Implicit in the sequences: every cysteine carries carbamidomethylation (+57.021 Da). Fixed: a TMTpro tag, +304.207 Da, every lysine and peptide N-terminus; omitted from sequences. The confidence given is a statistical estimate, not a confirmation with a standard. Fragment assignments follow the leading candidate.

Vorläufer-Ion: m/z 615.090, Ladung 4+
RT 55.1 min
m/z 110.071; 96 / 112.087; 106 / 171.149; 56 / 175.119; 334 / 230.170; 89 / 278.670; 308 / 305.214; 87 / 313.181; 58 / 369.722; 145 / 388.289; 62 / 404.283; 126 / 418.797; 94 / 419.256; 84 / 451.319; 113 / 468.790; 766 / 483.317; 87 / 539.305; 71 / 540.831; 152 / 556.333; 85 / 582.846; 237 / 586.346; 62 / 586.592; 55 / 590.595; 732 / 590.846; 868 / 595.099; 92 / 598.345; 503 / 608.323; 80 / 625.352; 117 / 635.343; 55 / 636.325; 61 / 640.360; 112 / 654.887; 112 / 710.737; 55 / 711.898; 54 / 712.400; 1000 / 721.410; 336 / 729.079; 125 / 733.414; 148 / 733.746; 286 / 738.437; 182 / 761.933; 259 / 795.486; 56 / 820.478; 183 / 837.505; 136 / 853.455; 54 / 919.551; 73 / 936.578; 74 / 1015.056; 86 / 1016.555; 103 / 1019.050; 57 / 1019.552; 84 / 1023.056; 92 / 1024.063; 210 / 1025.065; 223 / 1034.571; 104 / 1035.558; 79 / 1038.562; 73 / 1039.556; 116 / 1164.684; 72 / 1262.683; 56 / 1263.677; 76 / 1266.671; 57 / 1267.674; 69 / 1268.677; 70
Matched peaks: y1 (175.119) | y4 (556.333) | y4(2+) (278.670) | b1 (404.283) | b2(2+) (418.797) | b3(2+) (483.317) | b4(2+) (540.831) | b5(2+) (598.345) | b6(2+) (654.887) | b7(2+) (712.400) | b8(2+) (761.933) | y4-17 (539.305) | y5-98 (625.352) | y5-98(2+) (313.181) | y6-98 (738.437) | y6-98(2+) (369.722) | y7-98 (837.505) | y7-98(2+) (419.256) | y8-98 (936.578) | y8-98(2+) (468.790) | y10-98 (1164.684) | y10-98(2+) (582.846) | y11-98(2+) (640.360) | prec-98(4+) (590.595) | immonium R-17 (112.087) | intact tag (305.214) | prec-98(4+) iso1 (590.846)
Best match: VKEDDLDVVLS[+79.9663]PQRR
Estimated probability: 99%
Modified residues: phosphorylation on S11
Chemical formula: C91[13C]14H180N25[15N]4O35P
Monoisotopic mass: 2456.3285 Da
Protein match: Eukaryotic translation initiation factor 4E transporter (EIF4ENIF1, Q9NRA8)
Species: Homo sapiens

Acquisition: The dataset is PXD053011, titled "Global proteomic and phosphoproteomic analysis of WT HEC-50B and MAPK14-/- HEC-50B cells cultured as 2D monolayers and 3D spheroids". Sample species: Homo sapiens. Sample details: strain: HEC-50B; material: cells; time: 12 days culture; extract: phosphopeptides (Fe-NTA enrichment); mixed conditions: wild type and MAPK14 knockout, 2D monolayer and 3D spheroid; fraction: 4. Protein cleavage by trypsin. Spectra from Orbitrap Exploris 480, fragmentation method HCD.